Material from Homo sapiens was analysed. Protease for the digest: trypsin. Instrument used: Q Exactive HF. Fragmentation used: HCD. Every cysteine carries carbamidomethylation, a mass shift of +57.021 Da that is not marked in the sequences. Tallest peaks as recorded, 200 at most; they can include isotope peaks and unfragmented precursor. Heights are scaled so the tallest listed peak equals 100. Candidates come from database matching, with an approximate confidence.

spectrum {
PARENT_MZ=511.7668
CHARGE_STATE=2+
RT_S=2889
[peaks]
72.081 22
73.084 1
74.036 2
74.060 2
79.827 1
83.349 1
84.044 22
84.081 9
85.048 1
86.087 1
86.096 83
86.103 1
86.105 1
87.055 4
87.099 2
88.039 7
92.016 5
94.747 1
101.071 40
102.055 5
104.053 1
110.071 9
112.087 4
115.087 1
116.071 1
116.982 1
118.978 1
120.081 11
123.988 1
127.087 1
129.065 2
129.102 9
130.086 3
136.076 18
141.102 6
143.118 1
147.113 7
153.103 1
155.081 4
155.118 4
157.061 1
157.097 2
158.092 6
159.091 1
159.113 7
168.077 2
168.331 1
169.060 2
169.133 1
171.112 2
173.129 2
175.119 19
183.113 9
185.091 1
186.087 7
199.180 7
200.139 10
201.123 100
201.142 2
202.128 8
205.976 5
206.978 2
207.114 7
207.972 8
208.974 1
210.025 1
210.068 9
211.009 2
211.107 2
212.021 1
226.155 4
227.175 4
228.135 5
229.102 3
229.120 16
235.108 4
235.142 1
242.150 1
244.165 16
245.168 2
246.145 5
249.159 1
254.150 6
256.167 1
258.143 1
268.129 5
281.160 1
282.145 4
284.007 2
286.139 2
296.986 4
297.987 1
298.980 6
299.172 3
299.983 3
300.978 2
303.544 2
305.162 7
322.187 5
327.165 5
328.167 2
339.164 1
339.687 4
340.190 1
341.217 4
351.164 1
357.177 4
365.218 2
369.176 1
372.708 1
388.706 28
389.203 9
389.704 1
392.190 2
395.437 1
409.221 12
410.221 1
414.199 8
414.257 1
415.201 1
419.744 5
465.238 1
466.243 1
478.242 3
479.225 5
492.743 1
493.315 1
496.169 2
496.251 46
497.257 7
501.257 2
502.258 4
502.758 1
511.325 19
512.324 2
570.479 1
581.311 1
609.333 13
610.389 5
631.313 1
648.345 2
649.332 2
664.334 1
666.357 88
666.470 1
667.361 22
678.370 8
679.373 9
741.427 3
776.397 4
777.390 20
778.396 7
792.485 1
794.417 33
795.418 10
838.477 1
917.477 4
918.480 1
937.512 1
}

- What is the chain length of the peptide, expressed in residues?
  9 residues.

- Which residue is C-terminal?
  Arginine (R).

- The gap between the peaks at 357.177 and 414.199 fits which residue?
  Between the peaks lies a gap of 57.022, matching glycine (G), for which the residue mass is 57.021.

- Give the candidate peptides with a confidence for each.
  N[+0.9840]LQGISSFR - firm, 99%

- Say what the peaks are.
  imm Q-NH3 at 84.044, imm Q-NH3 13C at 85.048, imm L/I at 86.096, a1+ at 88.039, imm Q at 101.071, imm R-NH3 at 112.087, imm F at 120.081, internal-GI-CO at 143.118, y1-NH3+ at 158.092, internal-GI at 171.112, y1+ at 175.119, internal-QG at 186.087, a2+ at 201.123, a2+ 13C at 202.128, internal-SF-CO at 207.114, b2-H2O+ at 211.107, b2+ at 229.120, internal-SF at 235.108, internal-LQ at 242.150, internal-GIS at 258.143, internal-LQG at 299.172, y2-NH3+ at 305.162, y2+ at 322.187, b3-H2O+ at 339.164, b3+ at 357.177, y7-H2O++ at 388.706, y3-NH3+ at 392.190, y3+ at 409.221, y3+ 13C at 410.221, b4+ at 414.199, b4+ 13C at 415.201, y4-H2O+ at 478.242, y4-NH3+ at 479.225, y4+ at 496.251, y4+ 13C at 497.257, y5+ at 609.333, y6-H2O+ at 648.345, y6-NH3+ at 649.332, y6+ at 666.357, y6+ 13C at 667.361, y7-H2O+ at 776.397, y7-NH3+ at 777.390, y7-NH3+ 13C at 778.396, y7+ at 794.417, y7+ 13C at 795.418

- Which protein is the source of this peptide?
  Collagen alpha-2(VI) chain (COL6A2, P12110), residues 121 to 129.

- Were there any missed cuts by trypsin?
  Missed cleavages: none.

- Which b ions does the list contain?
  b2, b3 and b4.

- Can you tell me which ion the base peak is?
  At m/z 201.123: a2+, corresponding to the first 2 residues (NL), charge 1+, minus CO.